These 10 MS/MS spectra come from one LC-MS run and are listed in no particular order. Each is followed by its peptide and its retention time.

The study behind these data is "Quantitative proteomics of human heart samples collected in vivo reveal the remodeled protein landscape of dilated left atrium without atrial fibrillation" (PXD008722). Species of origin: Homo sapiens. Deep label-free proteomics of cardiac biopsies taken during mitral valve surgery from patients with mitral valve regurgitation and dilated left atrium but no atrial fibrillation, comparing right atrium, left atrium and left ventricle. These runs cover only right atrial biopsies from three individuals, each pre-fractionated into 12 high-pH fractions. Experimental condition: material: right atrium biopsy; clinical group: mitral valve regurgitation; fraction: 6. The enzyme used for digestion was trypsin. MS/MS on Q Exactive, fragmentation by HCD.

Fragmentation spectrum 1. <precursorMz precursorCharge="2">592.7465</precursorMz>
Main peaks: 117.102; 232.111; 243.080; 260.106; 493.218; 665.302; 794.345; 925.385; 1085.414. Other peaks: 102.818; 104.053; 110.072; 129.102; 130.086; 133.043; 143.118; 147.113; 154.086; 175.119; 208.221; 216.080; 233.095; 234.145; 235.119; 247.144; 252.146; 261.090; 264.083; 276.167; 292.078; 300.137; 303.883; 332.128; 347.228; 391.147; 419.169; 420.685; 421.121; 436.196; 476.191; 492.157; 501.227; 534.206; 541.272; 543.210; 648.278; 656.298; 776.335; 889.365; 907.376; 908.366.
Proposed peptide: VC(cam)MEATGC(cam)TR
Probability: 99%
Ions assigned:
104.053  imm M
133.043  imm C(cam)
175.119  y1
232.111  a2
233.095  int. ME-28
243.080  int. ME-18
260.106  b2
261.090  int. ME
264.083  int. C(cam)M-28
276.167  y2
292.078  int. C(cam)M
332.128  int. MEA
391.147  b3
419.169  y3-17
421.121  int. C(cam)ME
436.196  y3
476.191  y4-17
492.157  int. C(cam)MEA
493.218  y4
534.206  y9-18^2
543.210  y9^2
648.278  y6-17
665.302  y6
776.335  y7-18
794.345  y7
907.376  y8-18
908.366  y8-17
925.385  y8
1085.414  y9
tR = 14.0 min

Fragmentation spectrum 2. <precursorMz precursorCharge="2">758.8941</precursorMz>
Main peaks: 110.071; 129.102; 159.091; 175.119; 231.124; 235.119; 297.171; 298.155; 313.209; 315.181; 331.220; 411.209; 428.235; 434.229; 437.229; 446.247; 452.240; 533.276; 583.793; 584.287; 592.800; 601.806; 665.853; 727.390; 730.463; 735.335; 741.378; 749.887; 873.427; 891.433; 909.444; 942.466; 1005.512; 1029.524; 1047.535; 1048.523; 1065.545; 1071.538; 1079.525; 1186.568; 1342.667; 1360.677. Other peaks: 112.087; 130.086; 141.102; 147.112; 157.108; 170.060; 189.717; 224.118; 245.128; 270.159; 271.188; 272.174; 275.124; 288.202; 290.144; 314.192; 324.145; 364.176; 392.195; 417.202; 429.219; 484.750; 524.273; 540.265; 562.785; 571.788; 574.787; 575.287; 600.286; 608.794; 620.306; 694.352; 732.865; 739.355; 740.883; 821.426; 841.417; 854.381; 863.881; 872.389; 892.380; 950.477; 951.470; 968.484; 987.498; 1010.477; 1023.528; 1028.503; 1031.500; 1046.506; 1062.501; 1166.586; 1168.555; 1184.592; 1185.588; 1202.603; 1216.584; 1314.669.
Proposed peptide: WKHPFFLDDRR
Probability: 99%
Ions assigned:
110.071  imm H
112.087  imm R-17
157.108  y1-18
159.091  imm W
175.119  y1
235.119  int. HP
245.128  int. PF
297.171  b2-18
298.155  b2-17
313.209  y2-18
314.192  y2-17
315.181  b2
331.220  y2
392.195  int. PFF
428.235  y3-18
429.219  y3-17
434.229  b3-18
446.247  y3
452.240  b3
484.750  y7^2
524.273  y8-18^2
533.276  y8^2
592.800  y9-18^2
601.806  y9^2
620.306  int. PFFLD
665.853  y10^2
735.335  int. PFFLDD
749.887  p-18^2
821.426  y6
950.477  y7-18
951.470  y7-17
1047.535  y8-18
1048.523  y8-17
1065.545  y8
1071.538  b8
1168.555  b9-18
1184.592  y9-18
1185.588  y9-17
1186.568  b9
1202.603  y9
1314.669  a10
1342.667  b10
tR = 27.7 min

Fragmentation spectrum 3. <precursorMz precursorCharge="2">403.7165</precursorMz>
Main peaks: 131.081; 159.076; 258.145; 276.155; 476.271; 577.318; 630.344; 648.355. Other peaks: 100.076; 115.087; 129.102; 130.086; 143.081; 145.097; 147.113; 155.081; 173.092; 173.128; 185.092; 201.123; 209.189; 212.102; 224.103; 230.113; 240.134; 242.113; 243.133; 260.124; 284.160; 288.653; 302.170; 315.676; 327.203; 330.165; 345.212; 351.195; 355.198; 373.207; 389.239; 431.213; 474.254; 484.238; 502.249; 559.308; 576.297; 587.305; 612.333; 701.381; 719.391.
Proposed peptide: SAATSLEK
Probability: 99%
Ions assigned:
115.087  int. AA-28
129.102  y1-18
130.086  y1-17
131.081  a2
143.081  int. AA
145.097  int. AT-28
147.113  y1
155.081  int. AT-18
159.076  b2
173.092  int. AT
173.128  int. SL-28
201.123  int. SL
212.102  b3-18
230.113  b3
242.113  int. ATS-18
243.133  int. LE
258.145  y2-18
260.124  int. ATS
276.155  y2
284.160  int. TSL-18
302.170  int. TSL
315.676  y6-18^2
330.165  int. SLE
351.195  y7-18^2
373.207  int. ATSL
389.239  y3
431.213  int. TSLE
476.271  y4
559.308  y5-18
577.318  y5
630.344  y6-18
648.355  y6
701.381  y7-18
719.391  y7
tR = 9.0 min

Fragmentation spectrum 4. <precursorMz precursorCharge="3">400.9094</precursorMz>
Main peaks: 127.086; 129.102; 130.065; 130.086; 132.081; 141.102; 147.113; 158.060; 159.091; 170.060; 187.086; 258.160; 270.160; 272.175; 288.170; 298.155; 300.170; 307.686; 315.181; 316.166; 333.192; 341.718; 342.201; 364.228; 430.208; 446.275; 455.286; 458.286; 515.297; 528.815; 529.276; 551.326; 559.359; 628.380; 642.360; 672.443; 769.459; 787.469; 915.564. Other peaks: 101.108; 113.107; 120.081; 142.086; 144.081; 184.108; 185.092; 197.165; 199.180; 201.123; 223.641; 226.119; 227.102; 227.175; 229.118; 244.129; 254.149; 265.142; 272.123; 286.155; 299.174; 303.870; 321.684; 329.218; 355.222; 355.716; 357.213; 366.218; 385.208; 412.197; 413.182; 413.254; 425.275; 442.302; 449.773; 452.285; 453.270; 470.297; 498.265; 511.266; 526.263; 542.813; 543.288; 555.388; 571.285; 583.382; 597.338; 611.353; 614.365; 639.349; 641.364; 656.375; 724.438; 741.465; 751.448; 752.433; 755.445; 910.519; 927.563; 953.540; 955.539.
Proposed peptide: VWKDLLLWK
Probability: 99%
Ions assigned:
101.108  imm K
129.102  y1-18
130.086  y1-17
147.113  y1
159.091  imm W
199.180  int. LL-28
201.123  int. DL-28
223.641  y3^2
227.175  int. LL
229.118  int. DL
244.129  int. KD
258.160  a2
265.142  b4^2
272.175  int. LW-28
286.155  b2
300.170  int. LW
315.181  y2-18
316.166  y2-17
321.684  b5^2
333.192  y2
342.201  int. DLL
357.213  int. KDL
413.254  int. LLW
430.208  int. WKD
446.275  y3
449.773  y7-17^2
455.286  int. DLLL
458.286  y7^2
470.297  int. KDLL
511.266  b4-18
529.276  b4
542.813  y8-17^2
543.288  int. WKDL
551.326  y8^2
559.359  y4
614.365  a5
642.360  b5
672.443  y5
755.445  b6
769.459  y6-18
787.469  y6
915.564  y7
tR = 49.5 min

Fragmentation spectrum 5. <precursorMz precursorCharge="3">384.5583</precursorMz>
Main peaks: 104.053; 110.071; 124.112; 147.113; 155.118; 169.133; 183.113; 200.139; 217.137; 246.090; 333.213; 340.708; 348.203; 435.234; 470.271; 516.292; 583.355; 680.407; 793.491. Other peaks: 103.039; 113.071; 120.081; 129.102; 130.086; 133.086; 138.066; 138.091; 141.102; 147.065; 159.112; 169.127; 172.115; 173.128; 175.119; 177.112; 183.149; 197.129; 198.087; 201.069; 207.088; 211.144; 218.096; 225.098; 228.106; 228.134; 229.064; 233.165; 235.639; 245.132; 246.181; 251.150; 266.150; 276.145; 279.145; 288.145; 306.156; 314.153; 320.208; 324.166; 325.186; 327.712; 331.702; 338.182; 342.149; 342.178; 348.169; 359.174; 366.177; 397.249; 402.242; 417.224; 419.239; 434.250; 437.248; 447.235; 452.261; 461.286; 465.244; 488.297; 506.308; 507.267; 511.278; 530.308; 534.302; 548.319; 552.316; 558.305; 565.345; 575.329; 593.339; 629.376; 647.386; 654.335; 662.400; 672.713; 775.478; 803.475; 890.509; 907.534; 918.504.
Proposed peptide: LMNLPLHSVK
Probability: 99%
Ions assigned:
104.053  imm M
110.071  imm H
129.102  y1-18
130.086  y1-17
147.113  y1
183.149  int. LP-28
200.139  int. NL-28
207.088  int. HS-18
211.144  int. LP
217.137  a2
218.096  int. MN-28
225.098  int. HS
228.134  int. NL
235.639  y4^2
245.132  b2
246.090  int. MN
246.181  y2
251.150  int. LH
306.156  int. HSV-18
324.166  int. HSV
325.186  int. NLP
331.702  y6-18^2
333.213  y3
338.182  int. LHS
340.708  y6^2
342.149  b3-17
348.203  int. PLH
359.174  b3
397.249  y7^2
435.234  int. PLHS
437.248  int. LHSV
452.261  y4-18
461.286  int. LPLH
470.271  y4
511.278  y9-17^2
534.302  int. PLHSV
565.345  y5-18
583.355  y5
662.400  y6-18
680.407  y6
775.478  y7-18
793.491  y7
890.509  y8-17
907.534  y8
tR = 29.8 min

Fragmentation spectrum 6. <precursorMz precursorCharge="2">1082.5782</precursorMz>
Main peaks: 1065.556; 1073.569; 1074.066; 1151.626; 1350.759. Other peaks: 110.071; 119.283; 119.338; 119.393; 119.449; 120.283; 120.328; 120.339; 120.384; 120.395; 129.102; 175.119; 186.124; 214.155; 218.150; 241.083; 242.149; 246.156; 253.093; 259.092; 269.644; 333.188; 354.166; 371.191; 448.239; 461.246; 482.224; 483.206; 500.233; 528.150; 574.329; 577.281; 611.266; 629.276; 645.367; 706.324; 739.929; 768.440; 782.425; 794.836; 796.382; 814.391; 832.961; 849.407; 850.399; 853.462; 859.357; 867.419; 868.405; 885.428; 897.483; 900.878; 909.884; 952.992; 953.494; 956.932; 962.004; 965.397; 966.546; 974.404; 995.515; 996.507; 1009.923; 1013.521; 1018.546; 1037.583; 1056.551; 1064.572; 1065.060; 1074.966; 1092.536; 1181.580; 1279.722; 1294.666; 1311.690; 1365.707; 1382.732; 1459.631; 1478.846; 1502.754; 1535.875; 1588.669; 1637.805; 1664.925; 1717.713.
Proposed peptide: QLEEEGKAKNALAHALQSAR
Probability: 99%
Ions assigned:
110.071  imm H
175.119  y1
186.124  int. GK
214.155  a2
241.083  int. EE-18
242.149  b2
246.156  y2
259.092  int. EE
333.188  y3
354.166  b3-17
371.191  b3
461.246  y4
482.224  b4-18
483.206  b4-17
500.233  b4
574.329  y5
611.266  b5-18
629.276  b5
645.367  y6
739.929  y14^2
768.440  y15^2
782.425  y7
796.382  b7-18
814.391  b7
832.961  y16^2
853.462  y8
867.419  b8-18
868.405  b8-17
885.428  b8
897.483  y17^2
952.992  y18-18^2
953.494  y18-17^2
962.004  y18^2
966.546  y9
995.515  b19^2
996.507  b9-17
1013.521  b9
1018.546  y19^2
1037.583  y10
1073.569  p-18^2
1074.066  p-17^2
1151.626  y11
1181.580  b11-17
1279.722  y12
1294.666  b12-17
1311.690  b12
1350.759  y13
1365.707  b13-17
1382.732  b13
1478.846  y14
1502.754  b14-17
1535.875  y15
1664.925  y16
Another precursor seems to contribute: HDC(cam)DLLREQYEEETEAK, 2+, precursor 1082.98. Ions: y2 218.150, b2 253.093, y4 448.239, b4 528.150, y5 577.281, y6 706.324, b11 1459.631, b12 1588.669, y13 1637.805, b13 1717.713
tR = 32.8 min

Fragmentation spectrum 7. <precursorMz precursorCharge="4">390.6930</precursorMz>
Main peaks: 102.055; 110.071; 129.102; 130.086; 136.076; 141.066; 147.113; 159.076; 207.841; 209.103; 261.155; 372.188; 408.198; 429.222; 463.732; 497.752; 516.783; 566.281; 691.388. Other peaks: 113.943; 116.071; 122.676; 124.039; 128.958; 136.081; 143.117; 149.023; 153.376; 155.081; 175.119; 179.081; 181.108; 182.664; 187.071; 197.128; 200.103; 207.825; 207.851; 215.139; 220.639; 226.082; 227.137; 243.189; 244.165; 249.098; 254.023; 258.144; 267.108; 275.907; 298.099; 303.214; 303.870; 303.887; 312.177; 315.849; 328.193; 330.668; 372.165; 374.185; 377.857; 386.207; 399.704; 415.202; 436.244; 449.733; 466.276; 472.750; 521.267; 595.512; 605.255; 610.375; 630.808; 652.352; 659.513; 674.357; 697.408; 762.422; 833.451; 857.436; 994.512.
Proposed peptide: GEIEHHC(cam)SGLHRK
Probability: 99%
Ions assigned:
102.055  imm E
110.071  imm H
129.102  y1-18
130.086  y1-17
147.113  y1
159.076  a2
187.071  b2
220.639  y3^2
258.144  int. SGL
303.214  y2
377.857  y9^3
429.222  y7^2
497.752  y8^2
566.281  y9^2
610.375  y5
630.808  y10^2
697.408  y6
857.436  y7
tR = 5.4 min

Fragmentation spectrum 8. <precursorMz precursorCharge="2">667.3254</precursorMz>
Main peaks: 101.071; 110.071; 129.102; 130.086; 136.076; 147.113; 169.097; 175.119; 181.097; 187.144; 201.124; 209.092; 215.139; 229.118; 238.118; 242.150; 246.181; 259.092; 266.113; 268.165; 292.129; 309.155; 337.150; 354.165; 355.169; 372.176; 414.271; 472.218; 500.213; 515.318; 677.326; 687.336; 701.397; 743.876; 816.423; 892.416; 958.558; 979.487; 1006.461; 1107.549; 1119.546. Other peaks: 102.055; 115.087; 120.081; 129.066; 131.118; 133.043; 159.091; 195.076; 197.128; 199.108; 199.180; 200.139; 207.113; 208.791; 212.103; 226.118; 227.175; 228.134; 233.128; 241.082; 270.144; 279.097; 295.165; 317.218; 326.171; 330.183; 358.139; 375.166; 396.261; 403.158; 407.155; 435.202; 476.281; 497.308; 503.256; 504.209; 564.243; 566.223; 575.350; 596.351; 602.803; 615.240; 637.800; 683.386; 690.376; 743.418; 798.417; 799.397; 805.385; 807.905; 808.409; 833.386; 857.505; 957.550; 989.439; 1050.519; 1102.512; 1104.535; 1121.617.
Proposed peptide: EPGAYDWTPAVK
Probability: 99%
Ions assigned:
102.055  a1
129.102  y1-18
130.086  y1-17
136.076  imm Y
147.113  y1
159.091  imm W
199.108  a2
209.092  b2-18
226.118  int. PGA
246.181  y2
266.113  b3-18
268.165  int. PAV
270.144  int. TPA
292.129  int. GAY
317.218  y3
337.150  b4-18
396.261  y4-18
403.158  int. DWT
407.155  int. GAYD
414.271  y4
497.308  y5-18
500.213  b5-18
504.209  int. PGAYD
515.318  y5
566.223  int. YDWT
602.803  y11^2
615.240  b6-18
683.386  y6-18
701.397  y6
798.417  y7-18
799.397  y7-17
816.423  y7
979.487  y8
1050.519  y9
1107.549  y10
Another precursor seems to contribute: NPYTIFHQALK, 2+, precursor 666.36. Ions: b2 212.103, b3 375.166, y5 596.351, y6 743.418, y8 957.550
tR = 35.8 min

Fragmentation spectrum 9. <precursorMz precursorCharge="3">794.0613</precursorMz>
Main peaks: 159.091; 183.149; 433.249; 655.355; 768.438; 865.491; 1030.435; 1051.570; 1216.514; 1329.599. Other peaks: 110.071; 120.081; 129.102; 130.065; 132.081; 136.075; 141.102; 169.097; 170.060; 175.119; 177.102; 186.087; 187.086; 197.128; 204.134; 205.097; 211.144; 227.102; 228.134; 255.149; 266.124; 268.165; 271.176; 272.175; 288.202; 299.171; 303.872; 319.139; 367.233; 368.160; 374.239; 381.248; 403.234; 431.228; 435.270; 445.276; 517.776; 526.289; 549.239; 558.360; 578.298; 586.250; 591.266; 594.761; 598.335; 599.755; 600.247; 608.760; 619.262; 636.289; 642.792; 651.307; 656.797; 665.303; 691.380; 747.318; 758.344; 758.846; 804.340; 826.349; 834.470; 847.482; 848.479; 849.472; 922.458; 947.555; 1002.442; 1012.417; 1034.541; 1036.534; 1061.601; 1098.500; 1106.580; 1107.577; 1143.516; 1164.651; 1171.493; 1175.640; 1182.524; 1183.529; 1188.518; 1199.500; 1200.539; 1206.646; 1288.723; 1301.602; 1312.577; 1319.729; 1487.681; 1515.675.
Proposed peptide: GFNYHQGPEWLWPIGYFLR
Probability: 99%
Ions assigned:
110.071  imm H
120.081  imm F
136.075  imm Y
159.091  imm W
175.119  y1
177.102  a2
183.149  int. PI-28
186.087  int. QG
187.086  b2-18
205.097  b2
211.144  int. PI
227.102  int. PE
266.124  int. HQ
268.165  int. PIG
271.176  y2-17
288.202  y2
319.139  b3
368.160  int. GYF
431.228  int. PIGY
433.249  y7^2
435.270  y3
517.776  y8-17^2
526.289  y8^2
578.298  int. PIGYF
591.266  a5
598.335  y4
599.755  b10-18^2
600.247  b10-17^2
608.760  b10^2
619.262  b5
655.355  y5
665.303  b11^2
691.380  int. PIGYFL
747.318  b6
758.344  b12^2
758.846  b12^2+i
768.438  y6
804.340  b7
865.491  y7
1002.442  a9
1012.417  b9-18
1030.435  b9
1034.541  y8-17
1051.570  y8
1164.651  y9
1188.518  a10
1216.514  b10
1301.602  a11
1312.577  b11-17
1329.599  b11
1487.681  a12
1515.675  b12
tR = 57.7 min

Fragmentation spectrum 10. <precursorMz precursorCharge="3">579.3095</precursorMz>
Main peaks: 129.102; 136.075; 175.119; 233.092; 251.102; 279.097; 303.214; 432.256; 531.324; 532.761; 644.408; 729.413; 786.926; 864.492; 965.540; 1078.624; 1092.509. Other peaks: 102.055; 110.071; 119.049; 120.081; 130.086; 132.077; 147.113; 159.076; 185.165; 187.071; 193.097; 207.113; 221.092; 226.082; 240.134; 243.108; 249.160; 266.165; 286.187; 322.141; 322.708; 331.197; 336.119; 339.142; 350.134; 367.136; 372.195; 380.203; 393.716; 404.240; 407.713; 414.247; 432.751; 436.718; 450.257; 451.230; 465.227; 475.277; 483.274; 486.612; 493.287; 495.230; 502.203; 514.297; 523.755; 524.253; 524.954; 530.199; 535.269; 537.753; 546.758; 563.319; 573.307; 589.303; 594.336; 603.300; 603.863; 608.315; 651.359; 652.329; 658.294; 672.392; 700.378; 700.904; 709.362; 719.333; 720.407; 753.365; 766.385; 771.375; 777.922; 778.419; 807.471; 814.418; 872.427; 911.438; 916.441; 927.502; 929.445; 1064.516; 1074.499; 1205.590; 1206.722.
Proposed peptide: YDGGHKLTGYIVEKR
Probability: 99%
Ions assigned:
102.055  imm E
110.071  imm H
136.075  imm Y
159.076  int. TG
175.119  y1
193.097  int. GY-28
221.092  int. GY
251.102  a2
266.165  y4^2
279.097  b2
286.187  y2-17
303.214  y2
322.141  int. TGY
322.708  y5^2
336.119  b3
367.136  int. DGGH
380.203  int. GGHK
404.240  y6^2
414.247  y3-18
432.256  y3
432.751  y7^2
436.718  b8^2
465.227  b9^2
483.274  y8^2
486.612  y13^3
502.203  a5
514.297  y4-17
524.954  y14^3
530.199  b5
531.324  y4
537.753  b10-18^2
546.758  b10^2
573.307  p-18^3
603.300  b11^2
603.863  y10^2
644.408  y5
658.294  b6
672.392  y11^2
700.904  y12^2
720.407  y13-18^2
729.413  y13^2
753.365  b7-18
771.375  b7
777.922  y14-18^2
778.419  y14-17^2
786.926  y14^2
807.471  y6
864.492  y7
872.427  b8
911.438  b9-18
929.445  b9
965.540  y8
1064.516  a10
1074.499  b10-18
1078.624  y9
1092.509  b10
1205.590  b11
1206.722  y10
tR = 20.9 min